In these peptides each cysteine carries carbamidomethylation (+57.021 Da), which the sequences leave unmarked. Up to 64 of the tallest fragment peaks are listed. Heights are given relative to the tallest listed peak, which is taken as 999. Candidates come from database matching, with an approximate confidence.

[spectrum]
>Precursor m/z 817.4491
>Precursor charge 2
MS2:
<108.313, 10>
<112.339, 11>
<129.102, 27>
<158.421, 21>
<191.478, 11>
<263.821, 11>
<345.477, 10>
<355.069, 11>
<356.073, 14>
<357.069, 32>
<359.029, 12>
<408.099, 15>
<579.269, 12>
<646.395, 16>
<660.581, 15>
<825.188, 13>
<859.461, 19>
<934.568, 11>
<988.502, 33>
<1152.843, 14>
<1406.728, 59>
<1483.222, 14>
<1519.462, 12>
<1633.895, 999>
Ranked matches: {"KVYAAIEAGDKAAAQK": "60%"}
Neutral mass: 1632.884 Da
Assignments: [(129.102, "y1-H2O"), (646.395, "b6"), (859.461, "y9"), (988.502, "y10"), (1406.728, "y14"), (1633.895, "prec")]

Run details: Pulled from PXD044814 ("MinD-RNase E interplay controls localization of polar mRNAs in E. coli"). The biological material was derived from Escherichia coli. The sample: strain: chi1488 (minicell-producing); material: minicells (cell poles); extract: anti-GFP pull-down of MS2-GFP-bound RNA, on-bead tryptic digest. Enzyme used for proteolysis: trypsin. The peptides were measured on Q Exactive Plus. Peaks come from MaxQuant's processed lists, in which most multiply charged fragments are given as 1+.